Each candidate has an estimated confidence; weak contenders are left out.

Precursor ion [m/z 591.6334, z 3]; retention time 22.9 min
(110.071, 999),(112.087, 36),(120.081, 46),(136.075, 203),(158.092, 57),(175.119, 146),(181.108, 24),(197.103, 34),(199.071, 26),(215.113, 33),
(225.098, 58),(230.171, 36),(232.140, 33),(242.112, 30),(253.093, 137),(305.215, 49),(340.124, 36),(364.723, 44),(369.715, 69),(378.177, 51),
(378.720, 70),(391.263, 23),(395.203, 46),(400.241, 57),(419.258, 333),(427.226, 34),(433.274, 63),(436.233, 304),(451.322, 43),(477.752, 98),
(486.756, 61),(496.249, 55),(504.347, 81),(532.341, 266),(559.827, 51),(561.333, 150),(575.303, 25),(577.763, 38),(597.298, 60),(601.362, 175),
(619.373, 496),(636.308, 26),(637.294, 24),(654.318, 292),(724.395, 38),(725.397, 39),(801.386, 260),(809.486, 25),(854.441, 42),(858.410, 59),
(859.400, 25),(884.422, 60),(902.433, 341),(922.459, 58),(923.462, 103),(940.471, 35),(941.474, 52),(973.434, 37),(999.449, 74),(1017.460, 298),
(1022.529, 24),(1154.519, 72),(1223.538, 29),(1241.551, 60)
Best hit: (tmtpro)-NISHDTFGTTYGR
Confidence: 99%
Modified residues: a TMTpro tag on the N-terminus
Monoisotopic mass: 1771.8814 Da
Share of listed intensity explained: 84%
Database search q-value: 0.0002
Source protein: Ribosome production factor 2 homolog (RPF2, Q9H7B2)
Residues: 253-265
Taxon: Homo sapiens
Residues whose order the peaks leave open: none
What each peak is: [(175.119, "y1"), (232.140, "y2"), (395.203, "y3"), (496.249, "y4"), (597.298, "y5"), (654.318, "y6"), (801.386, "y7"), (902.433, "y8"), (1017.460, "y9"), (1154.519, "y10"), (577.763, "y10^2+"), (1241.551, "y11"), (419.258, "b1"), (532.341, "b2"), (619.373, "b3"), (378.720, "b4^2+"), (436.233, "b5^2+"), (486.756, "b6^2+"), (158.092, "y1-NH3"), (215.113, "y2-NH3"), (378.177, "y3-NH3"), (636.308, "y6-H2O"), (637.294, "y6-NH3"), (884.422, "y8-H2O"), (999.449, "y9-H2O"), (1223.538, "y11-H2O"), (601.362, "b3-H2O"), (369.715, "b4-H2O^2+"), (427.226, "b5-H2O^2+"), (477.752, "b6-H2O^2+"), (391.263, "a1"), (504.347, "a2"), (197.103, "int. SH-CO"), (225.098, "int. SH"), (253.093, "int. HD"), (340.124, "int. SHD"), (110.071, "immonium H"), (112.087, "immonium R-NH3"), (120.081, "immonium F"), (136.075, "immonium Y"), (305.215, "intact tag")]

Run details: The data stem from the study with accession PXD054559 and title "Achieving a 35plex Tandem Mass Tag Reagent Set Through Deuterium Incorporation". Biological source: Homo sapiens. The sample: material: cells. Proteins were digested with trypsin. Fragmentation was carried out by HCD.